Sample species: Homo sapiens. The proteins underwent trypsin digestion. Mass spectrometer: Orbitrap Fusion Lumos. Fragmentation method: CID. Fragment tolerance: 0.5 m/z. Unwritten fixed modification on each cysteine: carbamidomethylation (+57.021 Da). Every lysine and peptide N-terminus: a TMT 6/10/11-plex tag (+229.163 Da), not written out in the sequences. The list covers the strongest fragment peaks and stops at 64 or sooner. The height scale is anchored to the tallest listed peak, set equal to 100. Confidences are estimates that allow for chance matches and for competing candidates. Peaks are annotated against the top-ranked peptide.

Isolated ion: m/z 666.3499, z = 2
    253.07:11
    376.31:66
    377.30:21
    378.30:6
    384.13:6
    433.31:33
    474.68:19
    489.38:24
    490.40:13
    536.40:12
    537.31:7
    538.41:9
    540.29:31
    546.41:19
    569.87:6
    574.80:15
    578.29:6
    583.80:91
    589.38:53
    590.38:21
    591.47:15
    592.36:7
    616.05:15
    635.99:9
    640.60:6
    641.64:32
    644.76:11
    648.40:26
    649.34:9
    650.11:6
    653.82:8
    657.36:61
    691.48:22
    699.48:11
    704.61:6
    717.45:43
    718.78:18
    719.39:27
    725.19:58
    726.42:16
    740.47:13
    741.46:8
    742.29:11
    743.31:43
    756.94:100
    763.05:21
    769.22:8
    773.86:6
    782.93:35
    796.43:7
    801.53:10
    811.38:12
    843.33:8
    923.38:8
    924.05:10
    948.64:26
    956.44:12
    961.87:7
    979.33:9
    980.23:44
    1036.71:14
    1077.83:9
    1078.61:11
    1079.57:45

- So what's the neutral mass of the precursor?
  1330.685 Da; that is (m/z − 1.00728) times 2.

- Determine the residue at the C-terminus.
  Phenylalanine [F].

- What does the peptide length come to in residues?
  The peptide is 9 residues long.

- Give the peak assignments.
  253.07 (y2 +SF) | 384.13 (y3 +M) | 743.31 (y6 +PDF) | 589.38 (b3 +FVI) | 801.53 (b5 +PD) | 948.64 (b6 +F) | 1079.57 (b7 +M) | 657.36 (parent-H2O^2) | 590.38 (b3 M+1)

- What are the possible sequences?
  1) FVIPDFMSF: 0.98

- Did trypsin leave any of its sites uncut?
  No missed sites.

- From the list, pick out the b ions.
  b3, b5, b6 and b7.